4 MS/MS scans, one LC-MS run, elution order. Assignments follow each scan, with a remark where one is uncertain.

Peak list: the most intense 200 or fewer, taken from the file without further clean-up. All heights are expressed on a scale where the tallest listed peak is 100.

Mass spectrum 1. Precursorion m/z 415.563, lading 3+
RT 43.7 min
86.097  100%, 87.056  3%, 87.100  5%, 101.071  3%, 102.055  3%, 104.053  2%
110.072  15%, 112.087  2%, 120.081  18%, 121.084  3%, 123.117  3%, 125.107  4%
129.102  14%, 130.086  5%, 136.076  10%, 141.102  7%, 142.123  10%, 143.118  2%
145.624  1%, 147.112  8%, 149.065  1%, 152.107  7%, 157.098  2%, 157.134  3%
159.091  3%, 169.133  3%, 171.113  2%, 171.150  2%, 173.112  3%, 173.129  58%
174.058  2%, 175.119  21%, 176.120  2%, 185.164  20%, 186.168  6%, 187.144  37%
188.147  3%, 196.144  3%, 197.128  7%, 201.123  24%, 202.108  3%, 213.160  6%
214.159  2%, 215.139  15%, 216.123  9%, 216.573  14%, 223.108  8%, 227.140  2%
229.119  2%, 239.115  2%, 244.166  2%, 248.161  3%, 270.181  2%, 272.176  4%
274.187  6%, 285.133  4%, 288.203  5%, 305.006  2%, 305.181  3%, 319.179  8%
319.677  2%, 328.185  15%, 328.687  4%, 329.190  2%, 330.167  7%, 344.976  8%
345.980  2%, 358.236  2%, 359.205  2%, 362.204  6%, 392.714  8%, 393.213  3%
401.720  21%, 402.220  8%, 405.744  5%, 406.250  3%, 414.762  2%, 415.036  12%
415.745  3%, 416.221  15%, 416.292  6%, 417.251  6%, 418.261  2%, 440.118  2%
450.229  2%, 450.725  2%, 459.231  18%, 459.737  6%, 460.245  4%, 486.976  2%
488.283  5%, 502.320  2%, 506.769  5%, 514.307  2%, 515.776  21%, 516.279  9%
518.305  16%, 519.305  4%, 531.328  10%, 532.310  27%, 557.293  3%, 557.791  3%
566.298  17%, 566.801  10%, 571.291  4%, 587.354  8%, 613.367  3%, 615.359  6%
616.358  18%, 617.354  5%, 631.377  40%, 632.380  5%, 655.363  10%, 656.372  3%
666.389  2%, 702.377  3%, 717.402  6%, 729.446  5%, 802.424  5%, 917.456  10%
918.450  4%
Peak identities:
y1 175.119
y4 518.305
y5 655.363
y5^2 328.185
y6 802.424
y6^2 401.720
y7 917.456
y7^2 459.231
y8^2 515.776
y9^2 566.298
b2 215.139
y5-H2O^2 319.179
y6-H2O^2 392.714
y7-H2O^2 450.229
y8-H2O^2 506.769
y9-H2O^2 557.293
y9-NH3^2 557.791
b2-H2O 197.128
a2 187.144
internal-LD-CO 201.123
internal-LD 229.119
internal-FH 285.133
internal-TLD 330.167
imm(L/I) 86.097
imm(N) 87.056
imm(H) 110.072
imm(R-NH3) 112.087
imm(F) 120.081
imm(L/I) 13C 87.100
imm(F) 13C 121.084
y1 13C 176.120
a2 13C 188.147
y5^2 13C 328.687
y5^2 13C2 329.190
y6-H2O^2 13C 393.213
y6^2 13C 402.220
y7^2 13C 459.737
y8^2 13C 516.279
y4 13C 519.305
y9^2 13C 566.801
y5 13C 656.372
Best hit: LTLDFHSNK[+14.0157]R, probability 0.75

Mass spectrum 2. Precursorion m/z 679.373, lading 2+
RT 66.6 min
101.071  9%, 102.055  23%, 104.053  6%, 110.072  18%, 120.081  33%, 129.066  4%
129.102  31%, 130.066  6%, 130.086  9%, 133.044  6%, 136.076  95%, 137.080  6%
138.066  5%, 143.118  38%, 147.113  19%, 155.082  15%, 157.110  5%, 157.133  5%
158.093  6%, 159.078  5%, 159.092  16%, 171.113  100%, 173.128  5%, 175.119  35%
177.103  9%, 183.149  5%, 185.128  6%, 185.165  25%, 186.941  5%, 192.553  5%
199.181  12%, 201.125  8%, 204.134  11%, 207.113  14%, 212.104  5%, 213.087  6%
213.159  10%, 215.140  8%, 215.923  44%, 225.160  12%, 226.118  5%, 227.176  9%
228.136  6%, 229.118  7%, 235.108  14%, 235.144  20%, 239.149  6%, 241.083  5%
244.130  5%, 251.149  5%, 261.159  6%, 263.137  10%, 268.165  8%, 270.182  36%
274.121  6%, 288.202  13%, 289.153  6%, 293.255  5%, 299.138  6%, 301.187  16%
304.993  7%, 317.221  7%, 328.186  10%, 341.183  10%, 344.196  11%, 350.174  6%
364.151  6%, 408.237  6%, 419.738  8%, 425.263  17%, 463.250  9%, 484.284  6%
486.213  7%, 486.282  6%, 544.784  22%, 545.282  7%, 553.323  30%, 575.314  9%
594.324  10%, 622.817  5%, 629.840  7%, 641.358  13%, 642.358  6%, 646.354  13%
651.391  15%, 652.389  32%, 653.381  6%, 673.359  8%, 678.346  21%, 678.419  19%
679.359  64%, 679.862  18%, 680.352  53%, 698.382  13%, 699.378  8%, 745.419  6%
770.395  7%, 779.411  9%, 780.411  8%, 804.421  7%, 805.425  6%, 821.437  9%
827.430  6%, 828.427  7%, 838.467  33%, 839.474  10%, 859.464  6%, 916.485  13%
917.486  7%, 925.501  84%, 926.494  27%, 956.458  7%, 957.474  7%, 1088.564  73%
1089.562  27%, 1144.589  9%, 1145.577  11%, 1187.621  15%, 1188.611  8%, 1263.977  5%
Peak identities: -
Best hit: unassigned

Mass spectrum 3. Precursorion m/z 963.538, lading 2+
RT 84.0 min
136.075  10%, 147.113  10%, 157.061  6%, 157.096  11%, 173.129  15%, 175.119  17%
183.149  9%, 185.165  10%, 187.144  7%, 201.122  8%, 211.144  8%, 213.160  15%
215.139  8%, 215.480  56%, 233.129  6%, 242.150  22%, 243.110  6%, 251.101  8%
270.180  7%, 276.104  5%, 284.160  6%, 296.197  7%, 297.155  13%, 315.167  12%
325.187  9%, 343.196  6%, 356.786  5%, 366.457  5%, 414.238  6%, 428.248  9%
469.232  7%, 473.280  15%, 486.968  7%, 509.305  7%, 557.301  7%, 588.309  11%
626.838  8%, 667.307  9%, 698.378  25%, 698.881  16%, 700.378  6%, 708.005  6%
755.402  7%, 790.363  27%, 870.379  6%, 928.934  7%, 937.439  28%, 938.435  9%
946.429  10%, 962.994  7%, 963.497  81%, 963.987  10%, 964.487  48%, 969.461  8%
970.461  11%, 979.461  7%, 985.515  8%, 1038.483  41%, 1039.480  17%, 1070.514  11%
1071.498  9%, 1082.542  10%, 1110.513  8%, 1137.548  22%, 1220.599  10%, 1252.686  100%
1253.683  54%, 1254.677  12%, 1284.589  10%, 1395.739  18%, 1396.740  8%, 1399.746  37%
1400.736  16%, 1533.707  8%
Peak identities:
y1 175.119
y7 755.402
y9 985.515
y12 1252.686
y12^2 626.838
y13 1399.746
y13^2 700.378
b2 213.160
b3 270.180
b5 428.248
b6-H2O 509.305
a2 185.165
internal-VGGT 315.167
internal-SAAL 343.196
y12 13C 1253.683
y12 13C2 1254.677
Best hit: IVGGTVFPGLMVTSAALHR, probability 0.90
Matched intensity: 28%; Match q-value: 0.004

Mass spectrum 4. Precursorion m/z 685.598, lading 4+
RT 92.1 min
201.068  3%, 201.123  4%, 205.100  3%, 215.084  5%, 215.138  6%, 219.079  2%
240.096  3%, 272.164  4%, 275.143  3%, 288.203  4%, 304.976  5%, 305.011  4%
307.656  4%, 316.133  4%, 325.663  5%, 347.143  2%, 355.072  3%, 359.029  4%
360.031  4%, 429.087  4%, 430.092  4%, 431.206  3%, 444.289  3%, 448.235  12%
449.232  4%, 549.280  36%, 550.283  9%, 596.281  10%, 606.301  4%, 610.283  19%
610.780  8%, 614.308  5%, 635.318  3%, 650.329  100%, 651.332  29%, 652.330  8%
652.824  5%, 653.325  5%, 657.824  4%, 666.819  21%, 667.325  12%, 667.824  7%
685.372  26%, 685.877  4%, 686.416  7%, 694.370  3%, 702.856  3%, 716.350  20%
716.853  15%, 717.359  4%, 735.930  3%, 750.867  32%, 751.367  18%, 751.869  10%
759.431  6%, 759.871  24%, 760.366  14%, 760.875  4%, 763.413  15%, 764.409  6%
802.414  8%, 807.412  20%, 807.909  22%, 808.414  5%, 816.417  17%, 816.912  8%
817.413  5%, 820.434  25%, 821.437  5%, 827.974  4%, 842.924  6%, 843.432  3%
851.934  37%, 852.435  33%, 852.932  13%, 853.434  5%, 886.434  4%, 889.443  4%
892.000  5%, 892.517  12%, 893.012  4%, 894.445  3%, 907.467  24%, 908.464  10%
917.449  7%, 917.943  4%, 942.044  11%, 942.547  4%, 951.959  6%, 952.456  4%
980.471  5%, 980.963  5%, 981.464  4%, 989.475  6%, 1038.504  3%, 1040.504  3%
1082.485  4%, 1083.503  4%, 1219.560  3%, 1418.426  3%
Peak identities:
y2 288.203
y3 448.235
y4 549.280
y4^2 275.143
y5 650.329
y5^2 325.663
y6 763.413
y7 820.434
y8 907.467
b2 215.138
b16^2 842.924
y3-NH3 431.206
y7-H2O 802.414
y4 13C 550.283
y5 13C 651.332
y5 13C2 652.330
y6 13C 764.409
y7 13C 821.437
b16^2 13C 843.432
y8 13C 908.464
Best hit: LTTPTYGDLNHLVSATM[+15.9949]SGITTC[+57.0215]LR isolated at M+1, probability 0.65; or LTTP[+15.9949]TYGDLNHLVSATMSGITTC[+57.0215]LR isolated at M+1, probability 0.15; or LTTPTYGDLNH[+15.9949]LVSATMSGITTC[+57.0215]LR isolated at M+1, probability 0.10

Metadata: Proteolysis: trypsin. Instrument: Q Exactive HF-X; fragmentation: HCD.